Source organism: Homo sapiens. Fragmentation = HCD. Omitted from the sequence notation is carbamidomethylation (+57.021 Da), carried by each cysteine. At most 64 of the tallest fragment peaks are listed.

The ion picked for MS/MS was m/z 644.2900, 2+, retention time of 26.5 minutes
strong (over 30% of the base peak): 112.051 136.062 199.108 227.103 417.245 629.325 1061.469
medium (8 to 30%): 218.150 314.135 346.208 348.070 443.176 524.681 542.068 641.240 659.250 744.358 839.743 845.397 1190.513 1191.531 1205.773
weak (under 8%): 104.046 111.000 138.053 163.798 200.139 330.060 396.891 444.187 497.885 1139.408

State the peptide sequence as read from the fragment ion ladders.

Precursor: m/z 644.2900; charge: 2+; neutral mass: 1286.565 Da.

From the C-terminus, the y series, with water plus one proton (19.018) as its origin:
y2 218.150: +199.132 = possibly A + K
y3 346.208: +128.058 = Q
y4 417.245: +71.037 = A
y6 629.325: +212.080 = possibly D + P
y7 744.358: +115.033 = D
y8 845.397: +101.039 = T
y10 1061.469: +216.072 = possibly D + T, or E + S
y11 1190.513: +129.044 = E
From the end of the y ladder to the whole peptide (MH+): 97.06 = P

b series, N-terminal end first, starting from the mass of a proton (1.007):
b2 227.103: +226.096 = possibly E + P
b3 314.135: +87.032 = S
b4 443.176: +129.041 = E
b6 659.250: +216.074 = possibly D + T, or E + S

That gives PESETD[gap 212.080]AQ[gap 199.132]; these steps do not settle the rest.

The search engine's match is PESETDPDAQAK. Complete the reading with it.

212.080 Da is PD, whose residues add up to 212.080.
199.132 Da is AK, whose residues add up to 199.132.
The whole peptide comes to 1286.563 Da, against 1286.565 measured.

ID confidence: very strong, 99%
Assignments:
y2: 218.150
y3: 346.208
y4: 417.245
y6: 629.325
y7: 744.358
y8: 845.397
y10: 1061.469
y11: 1190.513
b2: 227.103
b3: 314.135
b4: 443.176
b6: 659.250
y2-H2O: 200.139
b6-H2O: 641.240
a2: 199.108